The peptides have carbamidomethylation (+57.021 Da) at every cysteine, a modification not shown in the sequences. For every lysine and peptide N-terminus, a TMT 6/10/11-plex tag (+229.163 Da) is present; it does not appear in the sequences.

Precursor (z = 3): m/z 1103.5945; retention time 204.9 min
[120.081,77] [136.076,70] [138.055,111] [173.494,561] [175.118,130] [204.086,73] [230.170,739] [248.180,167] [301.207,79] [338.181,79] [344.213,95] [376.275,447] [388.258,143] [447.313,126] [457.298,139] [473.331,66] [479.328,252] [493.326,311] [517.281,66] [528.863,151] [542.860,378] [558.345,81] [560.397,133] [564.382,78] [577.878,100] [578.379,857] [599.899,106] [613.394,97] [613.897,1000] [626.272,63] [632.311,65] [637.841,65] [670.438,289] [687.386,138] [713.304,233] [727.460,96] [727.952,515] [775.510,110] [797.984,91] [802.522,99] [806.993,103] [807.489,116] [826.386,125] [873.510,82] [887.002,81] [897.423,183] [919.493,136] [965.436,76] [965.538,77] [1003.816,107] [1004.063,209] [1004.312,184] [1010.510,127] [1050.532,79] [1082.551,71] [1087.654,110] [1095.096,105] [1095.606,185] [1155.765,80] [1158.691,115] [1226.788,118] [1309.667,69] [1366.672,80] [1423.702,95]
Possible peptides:
1. STKPIVAAIN(+0.98)GTCLGGGLELAISCQYR: very likely
What each peak is: imm. Y at 136.076, y1 at 175.118, intact tag at 230.170, y2 at 338.181, b3^2 at 388.258, b5^2 at 493.326, b6^2 at 542.860, b7^2 at 578.379, b8^2 at 613.897, y4 at 626.272, b9^2 at 670.438, y5 at 713.304, b10^2 at 727.952, b3 at 775.510, b12-H2O^2 at 797.984, b12^2 at 806.993, b12^2+i at 807.489, y6 at 826.386, b13^2 at 887.002, y7 at 897.423, y8 at 1010.510, b8 at 1226.788, y11 at 1309.667, y12 at 1366.672, y13 at 1423.702

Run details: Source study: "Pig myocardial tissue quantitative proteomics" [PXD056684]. Sample: Sus scrofa domesticus. The study asks how low cumulative doses of doxorubicin affect the myocardium of pigs with pre-existing left ventricular pressure overload from aortic banding. Sixteen pigs were split into control, doxorubicin, banding and banding plus doxorubicin groups, and the heart tissue was analysed by TMT10plex quantitative proteomics, with groups mixed within each multiplex run. Sample details: strain: Large White; material: myocardial tissue. Digest: trypsin. Data were collected with HCD fragmentation on Orbitrap Fusion.